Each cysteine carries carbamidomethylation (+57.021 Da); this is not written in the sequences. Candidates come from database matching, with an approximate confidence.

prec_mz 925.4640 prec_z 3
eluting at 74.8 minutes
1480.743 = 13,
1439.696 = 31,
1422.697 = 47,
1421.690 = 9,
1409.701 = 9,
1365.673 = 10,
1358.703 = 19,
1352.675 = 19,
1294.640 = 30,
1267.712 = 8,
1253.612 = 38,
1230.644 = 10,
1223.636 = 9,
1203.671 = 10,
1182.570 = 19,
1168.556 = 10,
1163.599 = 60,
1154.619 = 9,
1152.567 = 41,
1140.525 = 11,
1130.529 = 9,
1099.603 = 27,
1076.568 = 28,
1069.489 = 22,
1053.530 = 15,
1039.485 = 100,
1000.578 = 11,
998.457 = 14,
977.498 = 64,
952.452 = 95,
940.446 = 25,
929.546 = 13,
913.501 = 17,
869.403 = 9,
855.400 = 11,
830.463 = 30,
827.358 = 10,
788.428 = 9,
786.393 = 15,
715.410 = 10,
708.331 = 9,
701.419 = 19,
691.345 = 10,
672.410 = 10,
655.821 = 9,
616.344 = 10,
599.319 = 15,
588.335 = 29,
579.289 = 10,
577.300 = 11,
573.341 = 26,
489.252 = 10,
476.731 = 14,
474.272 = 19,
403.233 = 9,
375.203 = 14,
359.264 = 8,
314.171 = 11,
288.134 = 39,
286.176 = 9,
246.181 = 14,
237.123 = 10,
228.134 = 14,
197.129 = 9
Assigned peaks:
579.289	y4
708.331	y5
855.400	y6
952.452	y7
476.731	y7++
1039.485	y8
1152.567	y9
1439.696	y11
474.272	b5
573.341	b6
672.410	b7
1421.690	y11-H2O
228.134	internal AVG
375.203	internal AVGF
403.233	internal VGFV
Possible peptides:
- VAVGFVVGLDYTNPW(+3.99)LSPFEEFQR [low]
Neutral mass: 2773.370 Da

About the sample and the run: The sample was prepared from Cupriavidus necator H16. Recorded for this sample: strain: H16 (DSM 428); genome: GCA_000009285.2; material: whole cells; setting: chemostat steady state; medium: minimal medium, ammonium limitation (fructose carbon source); dilution rate: 0.25 per hour. Protein cleavage by trypsin. Spectra were recorded on Q Exactive HF using HCD fragmentation.